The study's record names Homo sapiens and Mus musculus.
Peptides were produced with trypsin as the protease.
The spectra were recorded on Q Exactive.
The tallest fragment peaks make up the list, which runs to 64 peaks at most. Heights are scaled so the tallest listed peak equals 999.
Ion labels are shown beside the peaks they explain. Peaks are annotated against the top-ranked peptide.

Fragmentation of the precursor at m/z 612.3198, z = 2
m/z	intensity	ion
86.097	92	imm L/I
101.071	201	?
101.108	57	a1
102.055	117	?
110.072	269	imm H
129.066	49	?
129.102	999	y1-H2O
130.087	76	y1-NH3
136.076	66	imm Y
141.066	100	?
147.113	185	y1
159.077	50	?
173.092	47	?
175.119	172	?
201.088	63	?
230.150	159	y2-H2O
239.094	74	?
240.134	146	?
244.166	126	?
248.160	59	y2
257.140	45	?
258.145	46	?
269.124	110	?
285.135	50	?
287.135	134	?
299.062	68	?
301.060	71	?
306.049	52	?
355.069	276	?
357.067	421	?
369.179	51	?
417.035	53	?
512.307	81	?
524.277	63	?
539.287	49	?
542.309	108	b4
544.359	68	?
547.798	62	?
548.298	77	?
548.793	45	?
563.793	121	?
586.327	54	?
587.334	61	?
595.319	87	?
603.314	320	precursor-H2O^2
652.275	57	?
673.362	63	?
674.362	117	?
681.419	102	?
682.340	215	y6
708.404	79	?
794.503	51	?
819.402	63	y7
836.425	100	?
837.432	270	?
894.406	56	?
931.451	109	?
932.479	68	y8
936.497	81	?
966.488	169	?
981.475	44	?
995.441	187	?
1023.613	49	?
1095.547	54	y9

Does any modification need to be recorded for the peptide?
No.

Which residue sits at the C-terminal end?
Lysine, written K.

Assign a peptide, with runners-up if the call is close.
KYLHPSSYTK (90%) or EKEEIEKYR (5%)

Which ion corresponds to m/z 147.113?
Identity of m/z 147.113: y1 - the last residue (K), charge 1+.

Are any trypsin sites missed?
1 found, after K1.